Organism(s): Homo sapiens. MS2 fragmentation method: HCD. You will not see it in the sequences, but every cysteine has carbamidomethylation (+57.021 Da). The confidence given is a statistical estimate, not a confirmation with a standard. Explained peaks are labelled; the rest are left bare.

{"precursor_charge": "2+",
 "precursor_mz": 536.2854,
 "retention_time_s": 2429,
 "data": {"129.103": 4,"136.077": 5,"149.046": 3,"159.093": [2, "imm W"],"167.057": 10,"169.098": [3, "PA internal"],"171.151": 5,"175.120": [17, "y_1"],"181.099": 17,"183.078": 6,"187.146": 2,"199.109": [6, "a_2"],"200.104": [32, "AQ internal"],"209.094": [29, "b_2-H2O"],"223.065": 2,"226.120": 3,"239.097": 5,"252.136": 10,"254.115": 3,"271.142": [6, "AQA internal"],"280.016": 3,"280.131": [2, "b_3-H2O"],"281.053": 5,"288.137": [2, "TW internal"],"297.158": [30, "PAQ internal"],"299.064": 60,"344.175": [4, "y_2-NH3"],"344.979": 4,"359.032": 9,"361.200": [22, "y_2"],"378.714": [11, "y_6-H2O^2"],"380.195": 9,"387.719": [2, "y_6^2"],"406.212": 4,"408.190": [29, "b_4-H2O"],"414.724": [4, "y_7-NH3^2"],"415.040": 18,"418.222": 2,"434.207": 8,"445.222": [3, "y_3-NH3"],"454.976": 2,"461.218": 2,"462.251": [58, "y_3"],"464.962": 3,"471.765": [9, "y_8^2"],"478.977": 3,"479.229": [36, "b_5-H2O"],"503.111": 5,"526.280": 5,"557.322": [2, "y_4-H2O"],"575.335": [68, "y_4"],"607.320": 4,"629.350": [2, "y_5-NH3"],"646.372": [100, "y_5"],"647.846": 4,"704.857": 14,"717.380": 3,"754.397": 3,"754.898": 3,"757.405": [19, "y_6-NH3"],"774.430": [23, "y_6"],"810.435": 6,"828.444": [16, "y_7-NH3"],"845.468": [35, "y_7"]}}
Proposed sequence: EPAQALTWR
Conf.: 0.99
Also possible: nothing close
Calculated mass: 1070.5509 Da
Intensity explained: 69%
Bond coverage: 8 of 8
Protein: Zinc finger and SCAN domain-containing protein 20 (ZSCAN20, P17040)
Residues: 295-303
Order not fixed by the main ion series: none